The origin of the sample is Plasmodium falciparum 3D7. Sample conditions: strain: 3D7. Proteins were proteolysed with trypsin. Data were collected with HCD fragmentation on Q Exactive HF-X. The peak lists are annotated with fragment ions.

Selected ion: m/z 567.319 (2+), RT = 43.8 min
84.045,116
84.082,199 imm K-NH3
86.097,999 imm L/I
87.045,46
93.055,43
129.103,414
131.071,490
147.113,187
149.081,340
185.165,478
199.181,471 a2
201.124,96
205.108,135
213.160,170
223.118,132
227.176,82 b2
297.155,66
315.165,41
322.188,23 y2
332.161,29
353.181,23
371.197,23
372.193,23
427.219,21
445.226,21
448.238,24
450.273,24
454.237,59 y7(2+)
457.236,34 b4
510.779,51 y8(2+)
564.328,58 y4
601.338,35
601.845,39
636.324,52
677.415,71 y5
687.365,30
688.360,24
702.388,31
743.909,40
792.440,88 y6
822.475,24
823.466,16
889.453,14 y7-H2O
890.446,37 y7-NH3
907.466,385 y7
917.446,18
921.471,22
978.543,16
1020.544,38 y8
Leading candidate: LIDDINKFR (confidence 99%)
PTMs: none; Formula: C51H84N14O15; Calculated mass: 1132.6241 Da; Share of listed intensity explained: 44%; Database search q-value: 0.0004; Protein match: Plasmodium RESA N-terminal domain-containing protein (PF3D7_0424600, Q8IFM0); Location: 143-151; Protein's organism: Plasmodium falciparum; Neutral mass: 1132.623 Da; Residues whose order the peaks leave open: N6-K7, F8-R9